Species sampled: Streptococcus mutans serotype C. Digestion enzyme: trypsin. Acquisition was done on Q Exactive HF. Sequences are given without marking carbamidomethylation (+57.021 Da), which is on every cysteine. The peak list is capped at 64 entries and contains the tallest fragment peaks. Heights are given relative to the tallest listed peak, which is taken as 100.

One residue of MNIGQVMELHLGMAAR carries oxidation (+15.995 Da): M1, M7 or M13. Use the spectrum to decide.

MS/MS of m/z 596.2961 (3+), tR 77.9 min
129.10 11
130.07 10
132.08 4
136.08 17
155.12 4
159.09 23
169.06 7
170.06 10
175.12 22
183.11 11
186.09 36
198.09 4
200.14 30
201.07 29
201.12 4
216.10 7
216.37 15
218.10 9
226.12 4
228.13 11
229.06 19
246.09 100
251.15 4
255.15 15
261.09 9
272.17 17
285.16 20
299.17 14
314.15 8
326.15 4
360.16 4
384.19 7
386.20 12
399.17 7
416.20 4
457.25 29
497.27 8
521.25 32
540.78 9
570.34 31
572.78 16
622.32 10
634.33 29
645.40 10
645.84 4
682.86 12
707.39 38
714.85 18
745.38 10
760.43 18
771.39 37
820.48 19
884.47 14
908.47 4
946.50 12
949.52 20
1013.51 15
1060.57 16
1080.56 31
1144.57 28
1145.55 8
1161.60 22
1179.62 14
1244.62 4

With the modification at M13, the peptide reads MNIGQVMELHLGM[+15.9949]AAR. Putting the modification on M13 matches y5+ at 521.25, y6+ at 634.33 and y9+ at 1013.51; putting it on M7 does not. There is a fit between b2+ at 246.09, y5+ at 521.25 and y7+ at 771.39 and M13, and none between b2+ at 246.09, y5+ at 521.25 and y7+ at 771.39 and M1.

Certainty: very high
Fragment ions: 175.12: y1+, 218.10: a2+, 229.06: b2-NH3+, 246.09: b2+, 285.16: int(NIG), 299.17: int(IGQ), 360.16: int(VME), 386.20: y7++, 399.17: b4-NH3+, 416.20: b4+, 457.25: y5-CH4SO+, 521.25: y5+, 540.78: y10-CH4SO++, 570.34: y6-CH4SO+, 572.78: y10++, 622.32: y11++, 634.33: y6+, 682.86: y13-CH4SO++, 707.39: y7-CH4SO+, 714.85: y13++, 771.39: y7+, 820.48: y8-CH4SO+, 884.47: y8+, 949.52: y9-CH4SO+, 1013.51: y9+, 1080.56: y10-CH4SO+, 1144.57: y10+, 1179.62: y11-CH4SO+